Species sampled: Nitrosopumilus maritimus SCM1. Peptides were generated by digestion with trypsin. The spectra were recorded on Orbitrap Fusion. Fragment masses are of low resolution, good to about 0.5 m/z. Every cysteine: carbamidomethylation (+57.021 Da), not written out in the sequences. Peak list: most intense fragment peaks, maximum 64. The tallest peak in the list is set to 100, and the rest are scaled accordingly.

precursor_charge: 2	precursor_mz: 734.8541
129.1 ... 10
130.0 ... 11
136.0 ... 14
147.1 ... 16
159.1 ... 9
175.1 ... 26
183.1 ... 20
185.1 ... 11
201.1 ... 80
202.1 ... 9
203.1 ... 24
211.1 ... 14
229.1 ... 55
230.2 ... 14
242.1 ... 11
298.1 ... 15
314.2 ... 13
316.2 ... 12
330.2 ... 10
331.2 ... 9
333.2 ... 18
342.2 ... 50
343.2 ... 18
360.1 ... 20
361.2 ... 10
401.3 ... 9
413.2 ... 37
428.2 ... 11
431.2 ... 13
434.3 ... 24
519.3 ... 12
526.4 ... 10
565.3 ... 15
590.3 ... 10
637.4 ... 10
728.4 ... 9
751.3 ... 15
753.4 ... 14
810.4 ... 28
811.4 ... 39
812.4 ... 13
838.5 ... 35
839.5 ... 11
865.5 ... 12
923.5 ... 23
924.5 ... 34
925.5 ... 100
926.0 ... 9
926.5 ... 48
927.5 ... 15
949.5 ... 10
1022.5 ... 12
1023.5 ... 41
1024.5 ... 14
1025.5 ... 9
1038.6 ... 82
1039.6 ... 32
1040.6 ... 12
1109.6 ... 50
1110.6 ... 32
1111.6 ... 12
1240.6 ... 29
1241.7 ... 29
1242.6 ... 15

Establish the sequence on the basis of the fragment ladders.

Neutral precursor mass: 1467.694 Da, from m/z 734.8541 at charge 2+.

y fragments, read from the C-terminus, starting with one water and one proton (19.018):
y1 147.1: +128.1 = K/Q
y2 333.2: +186.1 = W
y3 434.3: +101.1 = T
y4 565.3: +131.0 = M
y5 751.3: +186.0 = W
y6 838.5: +87.2 = S
y7 925.5: +87.0 = S
y8 1038.6: +113.1 = L/I
y9 1109.6: +71.0 = A
y10 1240.6: +131.0 = M
MH+ exceeds the last y ion by 228.1, corresponding to a mass that would fit D + L/I, or E + V, or M + P, or N + N

For the b series, read from the N-terminus and start from a proton (1.007):
b2 229.1: +228.1 = a mass that would fit D + L/I, or E + V, or M + P, or N + N
b3 360.1: +131.0 = M
b4 431.2: +71.1 = A

Putting the steps together: {228.1}MALSSWMTW(K/Q). This is not a full sequence. Each L may be isoleucine.

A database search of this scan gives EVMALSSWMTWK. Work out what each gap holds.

Gap 228.1 -> EV (228.111)
Total: 1467.689 Da calculated, 1467.694 Da from the precursor.

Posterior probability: 99%
Peak labels: y1-H2O (129.1) | y1 (147.1) | imm W (159.1) | a2 (201.1) | b2-H2O (211.1) | b2 (229.1) | y2 (333.2) | b3-H2O (342.2) | b3 (360.1) | b4-H2O (413.2) | b4 (431.2) | y3 (434.3) | b5-H2O (526.4) | y4 (565.3) | y5 (751.3) | y6 (838.5) | y6 iso1 (839.5) | y7 (925.5) | y8 (1038.6) | y8 iso1 (1039.6) | y9 (1109.6) | y9 iso1 (1110.6) | y10 (1240.6)